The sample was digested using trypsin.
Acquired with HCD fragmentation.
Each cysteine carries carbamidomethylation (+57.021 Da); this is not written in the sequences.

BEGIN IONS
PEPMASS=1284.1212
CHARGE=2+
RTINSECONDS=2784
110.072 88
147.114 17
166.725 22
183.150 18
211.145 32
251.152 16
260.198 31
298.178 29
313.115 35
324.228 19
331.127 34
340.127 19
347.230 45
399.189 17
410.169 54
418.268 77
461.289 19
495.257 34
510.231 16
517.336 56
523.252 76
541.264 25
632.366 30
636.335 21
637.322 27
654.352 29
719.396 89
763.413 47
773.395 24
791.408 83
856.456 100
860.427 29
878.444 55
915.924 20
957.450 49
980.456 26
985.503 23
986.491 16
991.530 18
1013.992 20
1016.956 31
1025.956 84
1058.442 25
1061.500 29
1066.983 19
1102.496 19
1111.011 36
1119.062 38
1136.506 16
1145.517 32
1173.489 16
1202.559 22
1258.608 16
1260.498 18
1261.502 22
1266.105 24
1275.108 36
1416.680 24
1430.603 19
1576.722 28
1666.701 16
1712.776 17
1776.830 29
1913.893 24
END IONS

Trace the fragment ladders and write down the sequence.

For precursor m/z 1284.1212 and charge 2+: neutral mass 2566.228 Da.

y-ion ladder, read starting at the C-terminus, from H2O plus a proton (19.018):
y1 147.114: +128.096 = K
y2 260.198: +113.084 = L/I
y3 347.230: +87.032 = S
y4 418.268: +71.038 = A
y5 517.336: +99.068 = V
y6 632.366: +115.030 = D
y7 719.396: +87.030 = S
y8 856.456: +137.060 = H
y9 985.503: +129.047 = E
y11 1258.608: +273.105 = possibly C(+57.02) + L/I, or S + W (order not shown)
y13 1416.680: +158.072 = possibly A + S, or G + T (order not shown)
y14 1576.722: +160.042 = C(+57.02)
y16 1776.830: +200.108 = possibly L/I + S, or T + V (order not shown)
y17 1913.893: +137.063 = H
From the last y ion up to MH+: 653.34 = a gap of unknown composition

b series read N-terminus first; origin at a proton (1.007):
b? 331.127: +330.120 = a gap of unknown composition
b? 541.264: +210.137 = possibly L/I + P (order not shown)
b? 654.352: +113.088 = L/I
b? 791.408: +137.056 = H
b? 878.444: +87.036 = S
b? 991.530: +113.086 = L/I

Putting the steps together: (330.120 Da)(210.137 Da)LHSLC(158.072 Da)(273.105 Da)EHSDVASLK. This is not a full sequence. I and L are not distinguished.

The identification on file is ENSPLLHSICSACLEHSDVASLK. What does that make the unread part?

Gap 330.120 -> ENS (330.118)
Gap 210.137 -> PL (210.137)
Gap 158.072 -> SA (158.069)
Gap 273.105 -> C(cam)L (273.115)
The whole peptide comes to 2566.216 Da, against 2566.228 measured.

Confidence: 0.99
Fragment annotation:
y_1: 147.114
y_2: 260.198
y_3: 347.230
y_4: 418.268
y_5: 517.336
y_6: 632.366
y_7: 719.396
y_8: 856.456
y_9: 985.503
y_11: 1258.608
y_13: 1416.680
y_14: 1576.722
y_16: 1776.830
y_17: 1913.893
y_17++: 957.450
y_18++: 1013.992
y_20++: 1119.062
b_3: 331.127
b_5: 541.264
b_6: 654.352
b_7: 791.408
b_8: 878.444
b_9: 991.530
b_18++: 1025.956
b_20++: 1111.011
b_3-H2O: 313.115
b_4-H2O: 410.169
b_5-H2O: 523.252
b_6-H2O: 636.335
b_6-NH3: 637.322
b_7-H2O: 773.395
b_8-H2O: 860.427
b_16-H2O++: 915.924
b_18-H2O++: 1016.956
b_19-NH3++: 1066.983
b_20-NH3++: 1102.496
b_21-H2O++: 1145.517
b_22-NH3++: 1202.559
a_7: 763.413
p-H2O++: 1275.108
int(PL-CO): 183.150
int(PL): 211.145
int(LH): 251.152
int(SPL): 298.178
int(PLL): 324.228
int(HSD): 340.127
int(PLLH): 461.289
immonium H: 110.072